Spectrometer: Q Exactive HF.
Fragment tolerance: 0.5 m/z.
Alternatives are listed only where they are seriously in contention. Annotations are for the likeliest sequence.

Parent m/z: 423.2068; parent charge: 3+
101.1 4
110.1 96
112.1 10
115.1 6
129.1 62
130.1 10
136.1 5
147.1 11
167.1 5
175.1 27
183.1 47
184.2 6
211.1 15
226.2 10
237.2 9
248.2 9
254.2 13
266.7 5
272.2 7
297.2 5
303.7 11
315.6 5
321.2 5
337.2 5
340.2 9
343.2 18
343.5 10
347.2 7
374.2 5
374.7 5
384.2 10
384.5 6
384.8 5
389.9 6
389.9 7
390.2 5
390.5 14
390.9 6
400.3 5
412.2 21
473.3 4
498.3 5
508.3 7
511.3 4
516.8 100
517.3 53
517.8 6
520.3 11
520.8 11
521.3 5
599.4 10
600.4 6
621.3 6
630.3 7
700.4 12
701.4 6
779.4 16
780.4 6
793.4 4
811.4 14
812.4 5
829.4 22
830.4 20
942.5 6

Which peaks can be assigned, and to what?
175.1: y1 +R, 517.3: y9 2+, 630.3: b6, 315.6: b6 2+, 211.1: b6 3+, 412.2: y4-H3PO4, 779.4: y8-H3PO4, 390.2: y8-H3PO4 2+, 374.2: b3-NH3, 498.3: b10-H3PO4 2+, 110.1: H immonium

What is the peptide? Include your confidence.
- HPRPAAQPS[+79.9663]AR | high